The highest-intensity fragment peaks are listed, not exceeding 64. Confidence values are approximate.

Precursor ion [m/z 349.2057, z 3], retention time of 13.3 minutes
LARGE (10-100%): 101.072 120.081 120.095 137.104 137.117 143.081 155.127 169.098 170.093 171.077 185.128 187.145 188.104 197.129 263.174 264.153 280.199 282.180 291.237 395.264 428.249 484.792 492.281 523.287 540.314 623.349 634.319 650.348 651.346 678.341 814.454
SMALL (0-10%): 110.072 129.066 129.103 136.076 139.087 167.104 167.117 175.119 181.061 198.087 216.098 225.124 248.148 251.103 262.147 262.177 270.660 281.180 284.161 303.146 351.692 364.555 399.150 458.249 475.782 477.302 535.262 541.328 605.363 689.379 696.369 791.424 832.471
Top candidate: LR(+10)ENQLPR(+10) (99%)
Chemical formula: C31[13C]12H76N8[15N]8O13; Mass error: +0.9 ppm; Intensity explained: 31%; Backbone bonds with an ion: 5 of 7; From protein: DNA-directed RNA polymerases I, II, and III subunit RPABC1 (POLR2E, P19388); Residues: 165-172; Order not fixed by the main ion series: L1-R2, E3-N4
Peak identities:
101.072  immonium Q
167.117  y1-H2O
185.128  y1
262.147  b4++
263.174  b2-NH3
280.199  b2
282.180  y2
395.264  y3
458.249  y7-NH3++
523.287  b4
623.349  a5
634.319  b5-NH3
651.346  b5

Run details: Taxonomy: Homo sapiens. The sample: strain: HEK293T; material: nuclear extract pull-down; extract: mononucleosome pull-down, in-gel digest; bait: H2AK119ub1 mononucleosome and unmodified H2A mononucleosome mixed. Proteolysis was carried out with trypsin. Instrument: Q Exactive (fragmentation by HCD).